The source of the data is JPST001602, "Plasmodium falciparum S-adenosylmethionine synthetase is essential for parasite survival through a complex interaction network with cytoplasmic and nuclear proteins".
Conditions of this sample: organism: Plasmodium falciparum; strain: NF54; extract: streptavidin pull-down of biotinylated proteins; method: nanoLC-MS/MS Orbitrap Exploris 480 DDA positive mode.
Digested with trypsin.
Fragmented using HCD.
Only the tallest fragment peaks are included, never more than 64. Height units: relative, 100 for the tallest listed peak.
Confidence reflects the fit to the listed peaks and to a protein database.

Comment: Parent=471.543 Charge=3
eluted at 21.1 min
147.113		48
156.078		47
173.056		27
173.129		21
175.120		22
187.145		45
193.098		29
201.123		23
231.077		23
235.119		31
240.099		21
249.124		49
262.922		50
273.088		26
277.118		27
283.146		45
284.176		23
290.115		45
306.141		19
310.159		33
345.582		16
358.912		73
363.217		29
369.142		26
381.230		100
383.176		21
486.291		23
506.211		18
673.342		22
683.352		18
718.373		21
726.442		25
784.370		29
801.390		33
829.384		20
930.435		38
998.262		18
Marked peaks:
147.113: y(1)
284.176: y(2)
381.230: y(3)
673.342: y(5)
801.390: y(6)
930.435: y(7)
173.056: b(2)
363.217: y(3)-H2O
784.370: y(6)-NH3
Leading candidate: DGYFEQEYPHK - 99%
Molecular formula: C65H85N15O21 | Intensity explained: 29% | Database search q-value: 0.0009 | Precursor neutral mass: 1411.607 Da | Residues the ladder does not order: D1-G2, Y3-F4, E7-Y8